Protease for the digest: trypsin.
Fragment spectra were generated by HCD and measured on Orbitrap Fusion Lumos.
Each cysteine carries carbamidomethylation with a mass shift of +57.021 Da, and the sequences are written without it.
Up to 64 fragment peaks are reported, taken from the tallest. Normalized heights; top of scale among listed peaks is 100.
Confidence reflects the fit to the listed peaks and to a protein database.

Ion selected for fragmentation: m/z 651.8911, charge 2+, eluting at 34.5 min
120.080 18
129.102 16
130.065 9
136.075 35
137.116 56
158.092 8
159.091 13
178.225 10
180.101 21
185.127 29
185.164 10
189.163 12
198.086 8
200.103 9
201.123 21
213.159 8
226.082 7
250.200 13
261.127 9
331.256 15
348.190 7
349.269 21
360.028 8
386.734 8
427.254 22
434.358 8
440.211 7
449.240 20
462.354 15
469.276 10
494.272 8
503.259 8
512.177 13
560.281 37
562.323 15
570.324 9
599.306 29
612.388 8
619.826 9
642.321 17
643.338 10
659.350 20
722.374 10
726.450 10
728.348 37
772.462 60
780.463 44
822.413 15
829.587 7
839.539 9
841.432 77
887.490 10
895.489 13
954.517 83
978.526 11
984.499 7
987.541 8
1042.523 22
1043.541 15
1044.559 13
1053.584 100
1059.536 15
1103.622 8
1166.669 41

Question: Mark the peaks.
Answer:
mz,ion
185.127,y1 +R(+10)
427.254,y3 +LE
599.306,y5 +GD
728.348,y6 +E
841.432,y7 +I
954.517,y8 +I
1053.584,y9 +V
1166.669,y10 +L
250.200,b2 +K(+8)L
349.269,b3 +V
462.354,b4 +I
331.256,b3-18
434.358,a4

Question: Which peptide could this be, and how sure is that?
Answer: K(+8)LVIIEGDLER(+10) [confident, 99%]